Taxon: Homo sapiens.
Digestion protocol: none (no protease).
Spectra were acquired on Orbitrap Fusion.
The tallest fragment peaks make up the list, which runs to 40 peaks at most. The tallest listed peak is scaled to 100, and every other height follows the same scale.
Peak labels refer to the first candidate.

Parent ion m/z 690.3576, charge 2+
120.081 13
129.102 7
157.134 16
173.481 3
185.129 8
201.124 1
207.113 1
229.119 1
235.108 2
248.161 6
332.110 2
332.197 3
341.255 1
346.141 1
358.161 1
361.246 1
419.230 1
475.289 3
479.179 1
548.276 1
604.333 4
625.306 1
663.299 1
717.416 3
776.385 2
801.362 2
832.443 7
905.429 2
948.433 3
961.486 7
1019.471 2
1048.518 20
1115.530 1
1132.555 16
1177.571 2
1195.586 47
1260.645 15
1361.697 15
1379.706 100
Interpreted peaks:
248.161 y2
361.246 y3
475.289 y4
604.333 y5
717.416 y6
832.443 y7
961.486 y8
1048.518 y9
1195.586 y10
185.129 b2
332.197 b3
419.230 b4
548.276 b5
663.299 b6
776.385 b7
905.429 b8
1019.471 b9
1132.555 b10
1260.645 b11
1177.571 y10-H2O
1115.530 b10-NH3
157.134 a2
1379.706 prec
201.124 DL-CO internal
207.113 FS-CO internal
229.119 DL internal
235.108 FS internal
332.110 SED internal
358.161 EDL internal
479.179 FSED internal
120.081 F immonium
Suggested sequence: AIFSEDLENLKT
Match probability: 0.99
Modifications: none
Backbone bonds with an ion: 10 of 11
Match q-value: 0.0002
Organism: Homo sapiens
Precursor neutral mass: 1378.701 Da
Order taken from the database: A1-I2